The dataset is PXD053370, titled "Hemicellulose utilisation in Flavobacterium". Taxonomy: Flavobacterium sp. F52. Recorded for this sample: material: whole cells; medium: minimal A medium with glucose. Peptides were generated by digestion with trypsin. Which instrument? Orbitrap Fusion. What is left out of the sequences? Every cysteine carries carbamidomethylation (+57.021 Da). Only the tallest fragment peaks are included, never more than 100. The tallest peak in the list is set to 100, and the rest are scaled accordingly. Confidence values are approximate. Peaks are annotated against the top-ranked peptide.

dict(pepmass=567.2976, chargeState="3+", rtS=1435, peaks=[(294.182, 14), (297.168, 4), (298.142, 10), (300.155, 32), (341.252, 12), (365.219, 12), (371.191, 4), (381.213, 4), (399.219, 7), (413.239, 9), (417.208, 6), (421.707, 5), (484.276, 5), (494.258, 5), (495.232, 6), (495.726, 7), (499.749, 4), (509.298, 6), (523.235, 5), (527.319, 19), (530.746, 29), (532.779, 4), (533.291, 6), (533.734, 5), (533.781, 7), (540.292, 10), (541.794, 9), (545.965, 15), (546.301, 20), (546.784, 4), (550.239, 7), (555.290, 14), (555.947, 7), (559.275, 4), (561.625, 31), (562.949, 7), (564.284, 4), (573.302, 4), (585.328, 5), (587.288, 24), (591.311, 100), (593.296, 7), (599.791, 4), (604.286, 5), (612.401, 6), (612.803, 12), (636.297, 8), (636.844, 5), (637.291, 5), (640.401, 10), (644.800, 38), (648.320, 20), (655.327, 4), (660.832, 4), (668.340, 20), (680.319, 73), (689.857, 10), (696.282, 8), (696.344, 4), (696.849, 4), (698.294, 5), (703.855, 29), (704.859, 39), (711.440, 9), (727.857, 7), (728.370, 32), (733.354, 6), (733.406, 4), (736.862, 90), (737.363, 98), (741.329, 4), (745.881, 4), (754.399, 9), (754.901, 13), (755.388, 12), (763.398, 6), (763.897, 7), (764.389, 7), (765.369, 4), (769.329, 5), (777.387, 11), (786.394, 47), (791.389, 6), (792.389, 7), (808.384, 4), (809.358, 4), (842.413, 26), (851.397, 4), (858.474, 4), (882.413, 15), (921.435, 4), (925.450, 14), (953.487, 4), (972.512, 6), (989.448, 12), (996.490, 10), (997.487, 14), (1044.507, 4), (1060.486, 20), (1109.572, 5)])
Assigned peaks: 294.182 -> y2 | 365.219 -> y3 | 494.258 -> y4 | 591.311 -> y5 | 728.370 -> y6 | 842.413 -> y7 | 421.707 -> y7^2 | 989.448 -> y8 | 495.232 -> y8^2 | 1060.486 -> y9 | 530.746 -> y9^2 | 587.288 -> y10^2 | 644.800 -> y11^2 | 680.319 -> y12^2 | 736.862 -> y13^2 | 786.394 -> y14^2 | 341.252 -> b3 | 527.319 -> b5 | 640.401 -> b6 | 711.440 -> b7 | 858.474 -> b8 | 972.512 -> b9 | 1109.572 -> b10 | 555.290 -> b10^2 | 668.340 -> b12^2 | 703.855 -> b13^2 | 777.387 -> b14^2 | 573.302 -> y5-H2O | 925.450 -> y8-CH4SO | 996.490 -> y9-CH4SO | 612.803 -> y11-CH4SO^2 | 648.320 -> y12-CH4SO^2 | 704.859 -> y13-CH4SO^2 | 727.857 -> y13-H2O^2 | 754.399 -> y14-CH4SO^2 | 546.784 -> b10-NH3^2 | 545.965 -> precursor-CH4SO^3 | 561.625 -> precursor-NH3^3 | 300.155 -> int(LAD) | 371.191 -> int(ADLA) | 399.219 -> int(VLAD) | 413.239 -> int(LADL) | 546.301 -> precursor-CH4SO^3 M+1 | 737.363 -> y13^2 M+1 | 754.901 -> y14-CH4SO^2 M+1
Candidates, best first:
1) KVLADLAM(+15.99)NHPEAFK (0.99)
Modified residues: oxidation on M8 | Explained intensity: 76% | Precursor neutral mass: 1698.871 Da | Residues the ladder does not order: none